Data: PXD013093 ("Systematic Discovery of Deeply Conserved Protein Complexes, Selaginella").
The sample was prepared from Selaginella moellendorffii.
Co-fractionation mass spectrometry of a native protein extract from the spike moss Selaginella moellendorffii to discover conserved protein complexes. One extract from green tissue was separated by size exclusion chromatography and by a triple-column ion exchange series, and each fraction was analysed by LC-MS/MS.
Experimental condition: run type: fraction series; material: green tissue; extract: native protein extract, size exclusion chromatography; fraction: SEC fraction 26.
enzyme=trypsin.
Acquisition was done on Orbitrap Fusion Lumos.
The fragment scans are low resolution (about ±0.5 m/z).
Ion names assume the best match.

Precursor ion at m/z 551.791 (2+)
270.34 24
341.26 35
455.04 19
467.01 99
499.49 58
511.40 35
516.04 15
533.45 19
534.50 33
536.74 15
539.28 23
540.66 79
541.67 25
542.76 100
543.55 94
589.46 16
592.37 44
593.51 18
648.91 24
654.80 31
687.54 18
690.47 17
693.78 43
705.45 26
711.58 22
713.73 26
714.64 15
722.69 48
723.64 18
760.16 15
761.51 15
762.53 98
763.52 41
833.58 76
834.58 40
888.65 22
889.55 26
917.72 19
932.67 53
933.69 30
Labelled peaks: 592.37: y5, 705.45: y6 +L, 762.53: y7 +G, 833.58: y8 +A, 932.67: y9 +V, 467.01: y9++, 270.34: b3 +AVV, 341.26: b4 +A, 511.40: b6 +GL, 687.54: y6-H2O, 542.76: precursor-H2O++, 593.51: y5 isotope, 763.52: y7 isotope, 834.58: y8 isotope, 933.69: y9 isotope
Interpretation: AVVAGLDDNTK, probability 0.99
Molecular formula: C46H79N13O18
Monoisotopic mass: 1101.5666 Da
Share of listed intensity explained: 50%
Backbone bonds with an ion: 5 of 10
Order not shown by the fragments: A1-V2, D7-K11